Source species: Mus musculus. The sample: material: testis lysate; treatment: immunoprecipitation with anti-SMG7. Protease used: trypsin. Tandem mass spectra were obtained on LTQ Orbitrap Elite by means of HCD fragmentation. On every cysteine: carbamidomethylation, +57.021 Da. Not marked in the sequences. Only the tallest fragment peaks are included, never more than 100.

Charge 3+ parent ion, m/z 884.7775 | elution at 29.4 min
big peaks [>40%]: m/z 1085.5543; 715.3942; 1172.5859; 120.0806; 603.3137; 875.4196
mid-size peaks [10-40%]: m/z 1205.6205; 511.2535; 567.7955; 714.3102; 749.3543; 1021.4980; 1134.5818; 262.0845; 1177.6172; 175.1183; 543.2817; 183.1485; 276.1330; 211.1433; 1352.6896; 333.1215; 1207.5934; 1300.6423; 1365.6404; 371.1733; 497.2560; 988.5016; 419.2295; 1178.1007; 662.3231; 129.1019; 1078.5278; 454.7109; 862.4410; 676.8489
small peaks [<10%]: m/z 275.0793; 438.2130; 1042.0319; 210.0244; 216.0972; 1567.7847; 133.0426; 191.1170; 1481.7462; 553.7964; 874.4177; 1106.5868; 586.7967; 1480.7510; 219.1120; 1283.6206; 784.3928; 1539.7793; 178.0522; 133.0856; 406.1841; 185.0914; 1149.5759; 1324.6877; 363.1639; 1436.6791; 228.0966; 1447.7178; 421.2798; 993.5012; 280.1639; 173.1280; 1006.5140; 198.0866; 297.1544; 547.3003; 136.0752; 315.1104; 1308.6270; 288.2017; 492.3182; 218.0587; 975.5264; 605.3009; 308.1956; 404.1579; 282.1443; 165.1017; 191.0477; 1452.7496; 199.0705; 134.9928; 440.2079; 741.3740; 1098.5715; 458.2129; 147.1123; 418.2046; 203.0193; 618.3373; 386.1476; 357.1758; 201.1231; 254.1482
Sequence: CGGPWRPPLIAFQSPLCPAQMIR
Confidence: very strong
Molecular formula: C119H186N34O29S3 | Error: -6.8 ppm | Backbone bonds with an ion: 18 of 22 | From protein: Coiled-coil domain-containing glutamate-rich protein 1 (Ccer1, Q9CQL2) | Protein positions: 87-109 | Taxon: Mus musculus | Observed mass: 2651.311 Da
What each peak is: 175.1183: y1+; 288.2017: y2+; 547.3003: y4+; 618.3373: y5+; 715.3942: y6+; 875.4196: y7+; 438.2130: y7++; 988.5016: y8+; 1085.5543: y9+; 543.2817: y9++; 1172.5859: y10+; 586.7967: y10++; 1300.6423: y11+; 1447.7178: y12+; 218.0587: b2+; 275.0793: b3+; 714.3102: b6+; 406.1841: b7++; 454.7109: b8++; 1021.4980: b9+; 511.2535: b9++; 1134.5818: b10+; 567.7955: b10++; 1205.6205: b11+; 603.3137: b11++; 1352.6896: b12+; 676.8489: b12++; 1480.7510: b13+; 1567.7847: b14+; 784.3928: b14++; 1283.6206: y11-NH3+; 133.0426: a1+; 993.5012: a9+; 1106.5868: a10+; 1324.6877: a12+; 1452.7496: a13+; 1539.7793: a14+; 183.1485: PL-CO internal; 185.0914: SP internal; 191.1170: AF-CO internal; 198.0866: QS-H2O internal; 211.1433: PL internal; 216.0972: QS internal; 219.1120: AF internal; 276.1330: FQ internal; 297.1544: PAQ internal; 308.1956: PPL internal; 363.1639: FQS internal; 371.1733: PLC internal; 421.2798: PPLI internal; 492.3182: PPLIA internal; 120.0806: immonium F; 1481.7462: b13+ iso1